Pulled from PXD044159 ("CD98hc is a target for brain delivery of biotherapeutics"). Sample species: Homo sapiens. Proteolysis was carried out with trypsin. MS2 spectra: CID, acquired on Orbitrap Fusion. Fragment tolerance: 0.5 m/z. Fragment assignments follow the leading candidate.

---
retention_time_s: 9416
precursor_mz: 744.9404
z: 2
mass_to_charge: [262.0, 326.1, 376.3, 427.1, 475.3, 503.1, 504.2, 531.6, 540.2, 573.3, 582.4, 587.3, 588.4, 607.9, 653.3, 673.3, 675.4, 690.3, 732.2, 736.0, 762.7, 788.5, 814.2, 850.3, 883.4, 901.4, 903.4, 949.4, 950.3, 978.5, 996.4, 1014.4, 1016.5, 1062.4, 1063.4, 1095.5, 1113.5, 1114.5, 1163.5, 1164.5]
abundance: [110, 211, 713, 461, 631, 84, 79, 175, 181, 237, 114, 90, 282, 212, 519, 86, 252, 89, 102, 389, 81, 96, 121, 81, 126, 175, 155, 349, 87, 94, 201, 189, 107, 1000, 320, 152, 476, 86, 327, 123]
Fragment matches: 376.3: y1 +K[+229.1629], 475.3: y2 +V, 588.4: y3 +L, 675.4: y4 +S, 788.5: y5 +L, 903.4: y6 +D, 1016.5: y7 +L, 814.2: b7, 901.4: b8 +S, 1014.4: b9 +L, 1113.5: b10 +V, 883.4: b8-H2O, 996.4: b9-H2O, 1095.5: b10-H2O, 673.3: a6, 736.0: precursor-H2O 2+, 1114.5: b10 13C
Ranking: {"ETELLDLSLVK[+229.1629]": 0.99}
Formula: C64[13C]4H118N13[15N]O22; Precursor mass error: +0.9 ppm; Backbone bonds with an ion: 7 of 10; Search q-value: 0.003; From protein: 1-phosphatidylinositol 4,5-bisphosphate phosphodiesterase beta-1 (PLCB1, Q9NQ66); Position in protein: 60-70; Order not fixed by the main ion series: E1-L4